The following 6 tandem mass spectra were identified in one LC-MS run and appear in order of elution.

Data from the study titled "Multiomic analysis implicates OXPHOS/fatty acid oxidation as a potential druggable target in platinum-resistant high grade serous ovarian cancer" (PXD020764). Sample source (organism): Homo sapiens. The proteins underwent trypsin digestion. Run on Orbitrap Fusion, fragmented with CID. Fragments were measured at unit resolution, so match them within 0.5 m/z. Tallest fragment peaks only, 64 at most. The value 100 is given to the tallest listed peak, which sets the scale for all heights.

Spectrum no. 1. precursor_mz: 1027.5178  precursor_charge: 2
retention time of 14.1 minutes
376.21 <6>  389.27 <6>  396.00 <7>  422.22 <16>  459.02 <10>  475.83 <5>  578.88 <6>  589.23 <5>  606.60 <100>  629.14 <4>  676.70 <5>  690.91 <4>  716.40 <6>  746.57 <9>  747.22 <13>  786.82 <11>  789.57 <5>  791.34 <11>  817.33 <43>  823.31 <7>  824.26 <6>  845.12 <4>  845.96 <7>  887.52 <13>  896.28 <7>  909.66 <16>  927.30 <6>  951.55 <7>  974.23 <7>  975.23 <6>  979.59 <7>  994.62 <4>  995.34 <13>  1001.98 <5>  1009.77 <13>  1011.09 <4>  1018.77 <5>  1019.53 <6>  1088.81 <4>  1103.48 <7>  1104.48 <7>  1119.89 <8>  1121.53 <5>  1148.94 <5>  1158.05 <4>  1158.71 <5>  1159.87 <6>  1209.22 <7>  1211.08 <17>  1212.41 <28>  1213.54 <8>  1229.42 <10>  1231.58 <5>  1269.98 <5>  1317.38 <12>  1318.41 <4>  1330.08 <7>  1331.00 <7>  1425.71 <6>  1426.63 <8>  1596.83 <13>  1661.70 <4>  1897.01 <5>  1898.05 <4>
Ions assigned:
* 376.21 = y1
* 823.31 = y6
* 951.55 = y7
* 1425.71 = y11
* 459.02 = b2
* 629.14 = b3
* 716.40 = b4
* 845.12 = b5
* 974.23 = b6
* 1103.48 = b7
* 1231.58 = b8
* 746.57 = b11++
* 1661.70 = b13-NH3
* 817.33 = a5
Top candidate: [TMT6plex]-NDK[Acetyl]SEEEQSSSSVK[TMT6plex] (90%)
Mods: a TMT 6/10/11-plex tag on the N-terminus, acetylation on K3 and a TMT 6/10/11-plex tag on K14
Monoisotopic mass: 2053.0217 Da
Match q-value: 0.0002

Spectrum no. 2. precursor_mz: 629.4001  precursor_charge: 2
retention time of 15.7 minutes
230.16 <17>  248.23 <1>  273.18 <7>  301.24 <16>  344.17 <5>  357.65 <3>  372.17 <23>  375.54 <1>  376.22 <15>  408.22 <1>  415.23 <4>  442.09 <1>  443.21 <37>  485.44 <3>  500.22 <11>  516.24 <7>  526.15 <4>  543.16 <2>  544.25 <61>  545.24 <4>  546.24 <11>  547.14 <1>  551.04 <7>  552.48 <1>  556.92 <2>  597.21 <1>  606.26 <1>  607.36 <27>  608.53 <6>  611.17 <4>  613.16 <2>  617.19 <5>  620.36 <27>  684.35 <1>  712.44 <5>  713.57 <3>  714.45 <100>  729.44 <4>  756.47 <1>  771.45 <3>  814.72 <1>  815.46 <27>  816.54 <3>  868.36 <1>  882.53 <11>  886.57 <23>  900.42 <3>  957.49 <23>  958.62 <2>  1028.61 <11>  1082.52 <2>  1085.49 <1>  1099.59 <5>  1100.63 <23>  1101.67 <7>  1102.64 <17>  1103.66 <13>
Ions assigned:
* 376.22 = y1
* 546.24 = y2
* 714.45 = y4
* 357.65 = y4++
* 815.46 = y5
* 886.57 = y6
* 957.49 = y7
* 301.24 = b1
* 372.17 = b2
* 443.21 = b3
* 544.25 = b4
* 712.44 = b6
* 882.53 = b7
* 526.15 = b4-H2O
* 273.18 = a1
* 344.17 = a2
* 415.23 = a3
* 516.24 = a4
* 620.36 = parent-H2O++
* 545.24 = b4 13C
* 547.14 = y2 13C
* 816.54 = y5 13C
* 958.62 = y7 13C
Top candidate: [TMT6plex]-AAATPAK[Acetyl]K[TMT6plex] (99%)
Mods: a TMT 6/10/11-plex tag on the N-terminus, acetylation on K7 and a TMT 6/10/11-plex tag on K8
Monoisotopic mass: 1256.7858 Da
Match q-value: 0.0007

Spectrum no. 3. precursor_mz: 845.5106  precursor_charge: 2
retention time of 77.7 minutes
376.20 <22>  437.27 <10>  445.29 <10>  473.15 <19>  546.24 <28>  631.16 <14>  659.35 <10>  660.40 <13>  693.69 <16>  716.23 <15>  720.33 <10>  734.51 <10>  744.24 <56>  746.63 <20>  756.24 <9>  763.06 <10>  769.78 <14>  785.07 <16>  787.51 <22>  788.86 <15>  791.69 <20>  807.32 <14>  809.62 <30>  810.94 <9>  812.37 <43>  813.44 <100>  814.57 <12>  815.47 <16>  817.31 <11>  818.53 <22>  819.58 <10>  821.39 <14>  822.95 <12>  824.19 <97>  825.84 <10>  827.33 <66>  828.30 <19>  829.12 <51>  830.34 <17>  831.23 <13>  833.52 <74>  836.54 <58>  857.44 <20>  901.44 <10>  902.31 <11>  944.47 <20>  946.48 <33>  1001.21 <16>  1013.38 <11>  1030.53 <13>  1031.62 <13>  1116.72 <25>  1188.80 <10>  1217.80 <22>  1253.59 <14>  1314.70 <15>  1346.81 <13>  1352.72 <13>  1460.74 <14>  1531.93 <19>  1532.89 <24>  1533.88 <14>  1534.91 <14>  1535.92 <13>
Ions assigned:
* 376.20 = y1
* 659.35 = y3
* 746.63 = y4
* 833.52 = y5
* 946.48 = y6
* 1116.72 = y8
* 1217.80 = y9
* 1346.81 = y10
* 473.15 = b2
* 631.16 = b4
* 744.24 = b5
* 857.44 = b6
* 944.47 = b7
* 1031.62 = b8
* 1314.70 = b10
* 815.47 = y5-H2O
* 1013.38 = b8-H2O
* 445.29 = a2
* 546.24 = y2 or a3
* 836.54 = parent-H2O++
Top candidate: [TMT6plex]-NETGLLSSIK[Acetyl]K[TMT6plex] (99%)
Mods: a TMT 6/10/11-plex tag on the N-terminus, acetylation on K10 and a TMT 6/10/11-plex tag on K11
Monoisotopic mass: 1689.0078 Da
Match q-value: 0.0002

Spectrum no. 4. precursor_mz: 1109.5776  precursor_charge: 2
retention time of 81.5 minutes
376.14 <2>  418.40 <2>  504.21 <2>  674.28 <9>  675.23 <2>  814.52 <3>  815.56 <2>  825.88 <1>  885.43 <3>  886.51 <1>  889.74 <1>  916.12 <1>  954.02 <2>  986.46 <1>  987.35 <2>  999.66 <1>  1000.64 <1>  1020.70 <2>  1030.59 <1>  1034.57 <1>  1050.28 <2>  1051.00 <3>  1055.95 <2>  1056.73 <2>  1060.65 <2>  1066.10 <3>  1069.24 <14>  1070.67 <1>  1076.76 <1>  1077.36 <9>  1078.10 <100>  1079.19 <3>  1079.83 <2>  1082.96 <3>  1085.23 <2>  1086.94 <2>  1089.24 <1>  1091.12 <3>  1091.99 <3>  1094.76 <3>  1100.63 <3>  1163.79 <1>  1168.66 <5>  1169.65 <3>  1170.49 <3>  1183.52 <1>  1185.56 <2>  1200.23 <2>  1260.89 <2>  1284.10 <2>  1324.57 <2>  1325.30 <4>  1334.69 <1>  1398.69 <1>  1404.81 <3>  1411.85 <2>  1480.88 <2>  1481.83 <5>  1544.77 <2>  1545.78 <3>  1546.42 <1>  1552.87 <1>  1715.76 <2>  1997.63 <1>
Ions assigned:
* 814.52 = y4
* 885.43 = y5
* 1168.66 = y7
* 1544.77 = y10
* 674.28 = b4
* 1404.81 = b10
* 418.40 = a2
* 1100.63 = parent-H2O++
* 675.23 = b4 13C
* 815.56 = y4 13C
* 886.51 = y5 13C
* 1169.65 = y7 13C
Top candidate: [TMT6plex]-SEIDM[Oxidation]NDIK[Acetyl]AFYQK[TMT6plex] (90%)
Mods: a TMT 6/10/11-plex tag on the N-terminus, oxidation on M5, acetylation on K9 and a TMT 6/10/11-plex tag on K14
Monoisotopic mass: 2217.1393 Da
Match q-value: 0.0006

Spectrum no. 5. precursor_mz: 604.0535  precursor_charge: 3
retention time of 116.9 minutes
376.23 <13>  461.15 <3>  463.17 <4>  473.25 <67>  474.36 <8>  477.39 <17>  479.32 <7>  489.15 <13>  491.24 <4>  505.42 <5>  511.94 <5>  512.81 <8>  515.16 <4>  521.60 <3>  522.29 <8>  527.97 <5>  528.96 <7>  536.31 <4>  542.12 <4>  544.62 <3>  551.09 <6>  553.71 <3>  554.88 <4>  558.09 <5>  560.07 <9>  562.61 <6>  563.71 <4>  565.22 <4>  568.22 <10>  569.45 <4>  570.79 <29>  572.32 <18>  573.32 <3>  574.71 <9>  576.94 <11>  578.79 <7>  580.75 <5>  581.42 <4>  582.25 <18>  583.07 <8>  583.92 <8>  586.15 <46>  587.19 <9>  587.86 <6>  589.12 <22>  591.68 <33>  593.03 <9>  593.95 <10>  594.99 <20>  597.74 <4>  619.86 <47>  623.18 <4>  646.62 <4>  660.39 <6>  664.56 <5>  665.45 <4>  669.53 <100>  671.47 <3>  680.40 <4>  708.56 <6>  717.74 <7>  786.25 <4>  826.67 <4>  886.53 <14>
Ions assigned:
* 376.23 = y1
* 473.25 = y2
* 572.32 = y3
* 671.47 = y4
* 477.39 = b6++
* 619.86 = b9++
* 669.53 = b10++
* 570.79 = y8++ or b8++
* 474.36 = y2 13C
* 573.32 = y3 13C
Top candidate: [TMT6plex]-VVLELK[Acetyl]ADVVPK[TMT6plex] (98%)
Mods: a TMT 6/10/11-plex tag on the N-terminus, acetylation on K6 and a TMT 6/10/11-plex tag on K12
Monoisotopic mass: 1809.1381 Da
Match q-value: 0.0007

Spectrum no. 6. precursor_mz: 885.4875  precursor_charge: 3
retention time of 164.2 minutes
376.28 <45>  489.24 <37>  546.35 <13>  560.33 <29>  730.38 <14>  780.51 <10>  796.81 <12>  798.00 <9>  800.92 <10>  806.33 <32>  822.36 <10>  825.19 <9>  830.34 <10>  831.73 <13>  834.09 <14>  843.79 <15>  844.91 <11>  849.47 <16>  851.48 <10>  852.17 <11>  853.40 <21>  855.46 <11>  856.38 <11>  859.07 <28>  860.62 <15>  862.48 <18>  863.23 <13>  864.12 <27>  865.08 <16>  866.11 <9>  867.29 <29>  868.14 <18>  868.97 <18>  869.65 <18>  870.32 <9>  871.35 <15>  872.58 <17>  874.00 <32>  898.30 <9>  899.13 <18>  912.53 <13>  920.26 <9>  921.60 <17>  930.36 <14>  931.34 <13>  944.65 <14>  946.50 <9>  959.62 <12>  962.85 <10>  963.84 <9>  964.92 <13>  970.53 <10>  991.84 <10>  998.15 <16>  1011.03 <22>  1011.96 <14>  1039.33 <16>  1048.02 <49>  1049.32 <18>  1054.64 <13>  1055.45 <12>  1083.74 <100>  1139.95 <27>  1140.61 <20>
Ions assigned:
* 376.28 = y1
* 489.24 = y2
* 560.33 = y3
* 730.38 = y4
* 930.36 = y6
* 822.36 = b6
* 806.33 = b13++
* 898.30 = b15++
* 962.85 = b16++
* 1048.02 = b17++
* 1083.74 = b18++
* 1139.95 = b19++
* 912.53 = y6-H2O
Top candidate: [TMT6plex]-STGEAFVQFASQEIAEK[Acetyl]ALK[TMT6plex] (90%)
Mods: a TMT 6/10/11-plex tag on the N-terminus, acetylation on K17 and a TMT 6/10/11-plex tag on K20
Monoisotopic mass: 2653.4369 Da
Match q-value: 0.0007